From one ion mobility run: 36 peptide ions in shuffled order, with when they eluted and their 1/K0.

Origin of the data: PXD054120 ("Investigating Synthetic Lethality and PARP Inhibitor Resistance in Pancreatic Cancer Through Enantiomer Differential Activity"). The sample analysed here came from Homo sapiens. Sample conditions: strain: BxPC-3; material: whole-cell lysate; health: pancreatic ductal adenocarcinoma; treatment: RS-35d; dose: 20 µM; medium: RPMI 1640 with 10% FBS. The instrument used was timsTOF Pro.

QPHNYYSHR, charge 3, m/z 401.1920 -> 1/K0 0.698, RT 9.6 min
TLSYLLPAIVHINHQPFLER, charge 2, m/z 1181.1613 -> 1/K0 1.375, RT 46.1 min
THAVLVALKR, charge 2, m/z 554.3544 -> 1/K0 0.916, RT 17.3 min
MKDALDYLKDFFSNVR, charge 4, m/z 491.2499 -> 1/K0 0.834, RT 55.8 min
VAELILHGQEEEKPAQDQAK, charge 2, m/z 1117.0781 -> 1/K0 1.225, RT 22.3 min
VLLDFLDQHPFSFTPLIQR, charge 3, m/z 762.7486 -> 1/K0 0.935, RT 57.6 min
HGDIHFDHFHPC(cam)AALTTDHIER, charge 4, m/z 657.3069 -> 1/K0 0.930, RT 27.7 min
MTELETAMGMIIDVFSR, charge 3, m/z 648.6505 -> 1/K0 0.958, RT 59.1 min
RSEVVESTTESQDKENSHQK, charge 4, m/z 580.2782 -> 1/K0 0.855, RT 7.7 min
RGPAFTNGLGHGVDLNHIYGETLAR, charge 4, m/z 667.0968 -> 1/K0 0.941, RT 36.6 min
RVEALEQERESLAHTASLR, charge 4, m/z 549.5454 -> 1/K0 0.859, RT 26.5 min
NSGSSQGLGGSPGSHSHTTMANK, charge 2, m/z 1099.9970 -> 1/K0 1.177, RT 12.5 min
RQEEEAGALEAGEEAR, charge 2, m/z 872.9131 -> 1/K0 1.057, RT 18.6 min
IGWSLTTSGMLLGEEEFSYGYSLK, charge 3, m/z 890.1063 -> 1/K0 1.107, RT 59.2 min
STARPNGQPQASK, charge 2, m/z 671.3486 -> 1/K0 0.948, RT 7.3 min
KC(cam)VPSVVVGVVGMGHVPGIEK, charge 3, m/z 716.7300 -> 1/K0 1.037, RT 36.8 min
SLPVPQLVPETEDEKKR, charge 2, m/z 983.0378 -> 1/K0 1.154, RT 31.0 min
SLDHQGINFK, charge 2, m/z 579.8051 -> 1/K0 0.906, RT 21.0 min
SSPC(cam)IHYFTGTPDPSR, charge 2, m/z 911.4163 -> 1/K0 1.118, RT 27.5 min
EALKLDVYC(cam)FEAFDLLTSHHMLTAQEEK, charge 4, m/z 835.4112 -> 1/K0 1.047, RT 50.6 min
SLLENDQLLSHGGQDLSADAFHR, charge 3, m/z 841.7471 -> 1/K0 1.102, RT 37.5 min
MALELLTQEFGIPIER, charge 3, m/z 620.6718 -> 1/K0 0.902, RT 57.5 min
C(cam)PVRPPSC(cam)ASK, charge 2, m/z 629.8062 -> 1/K0 0.932, RT 11.1 min
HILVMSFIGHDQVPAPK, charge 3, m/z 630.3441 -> 1/K0 0.934, RT 36.0 min
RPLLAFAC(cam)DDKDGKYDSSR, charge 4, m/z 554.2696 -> 1/K0 0.840, RT 24.0 min
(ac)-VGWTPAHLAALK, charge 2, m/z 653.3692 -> 1/K0 0.997, RT 28.6 min
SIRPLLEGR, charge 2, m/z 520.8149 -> 1/K0 0.882, RT 21.6 min
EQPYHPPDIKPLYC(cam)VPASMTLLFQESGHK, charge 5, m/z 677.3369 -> 1/K0 0.977, RT 47.0 min
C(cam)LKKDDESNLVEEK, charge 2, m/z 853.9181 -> 1/K0 1.061, RT 15.7 min
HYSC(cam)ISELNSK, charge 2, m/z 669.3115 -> 1/K0 0.956, RT 18.2 min
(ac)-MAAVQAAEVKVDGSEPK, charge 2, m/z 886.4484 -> 1/K0 1.130, RT 32.7 min
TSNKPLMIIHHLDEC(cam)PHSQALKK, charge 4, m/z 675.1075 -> 1/K0 0.931, RT 22.9 min
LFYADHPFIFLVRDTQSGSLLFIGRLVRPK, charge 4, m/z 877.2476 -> 1/K0 1.122, RT 54.1 min
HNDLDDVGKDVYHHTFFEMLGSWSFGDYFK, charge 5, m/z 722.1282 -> 1/K0 0.901, RT 58.7 min
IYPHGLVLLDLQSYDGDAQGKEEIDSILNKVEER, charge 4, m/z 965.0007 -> 1/K0 1.141, RT 51.4 min
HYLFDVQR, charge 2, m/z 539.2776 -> 1/K0 0.893, RT 26.9 min